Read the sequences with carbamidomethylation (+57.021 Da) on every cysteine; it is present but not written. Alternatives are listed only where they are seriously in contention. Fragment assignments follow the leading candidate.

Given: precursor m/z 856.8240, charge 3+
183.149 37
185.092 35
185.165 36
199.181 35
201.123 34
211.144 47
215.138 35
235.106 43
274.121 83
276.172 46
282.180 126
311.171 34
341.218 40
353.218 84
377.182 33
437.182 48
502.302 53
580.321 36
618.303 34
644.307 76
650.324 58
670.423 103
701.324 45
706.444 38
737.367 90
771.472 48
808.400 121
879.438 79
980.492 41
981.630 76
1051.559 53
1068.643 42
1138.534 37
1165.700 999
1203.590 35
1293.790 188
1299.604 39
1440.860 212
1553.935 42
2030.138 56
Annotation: [(670.423, "y6"), (771.472, "y7"), (1068.643, "y10"), (1165.700, "y11"), (1293.790, "y12"), (1440.860, "y13"), (1553.935, "y14"), (2030.138, "y19"), (183.149, "internal PL-CO"), (185.092, "internal PS"), (211.144, "internal PL"), (215.138, "internal LT"), (235.106, "internal SF"), (276.172, "internal FK"), (282.180, "internal PAL"), (353.218, "internal PALA")]
Interpretation: SVPALAAGNSFIFKPSPLTPLTAIR
Confidence: 0.90
Competing matches: none close
Mods: none
Molecular formula: C120H194N30O32
Matched intensity: 63%
Cleavages seen: 8 of 24
From protein: Aldedh domain-containing protein (G4VAZ9)
Position in protein: 184-208
Taxon: Schistosoma mansoni
Observed mass: 2567.450 Da
Likely interfering peptide: LCYVALDFEQEM(ox)ATAASSSSLEK, 3+, precursor 856.06. Ions: b2 274.121, y7 737.367, y8 808.400, y9 879.438, y10 980.492

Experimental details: The origin of the sample is Schistosoma mansoni. The sample: material: male posterior third (back end); time: adult, 45 days after mouse infection; sex: male. The proteins had been digested by trypsin.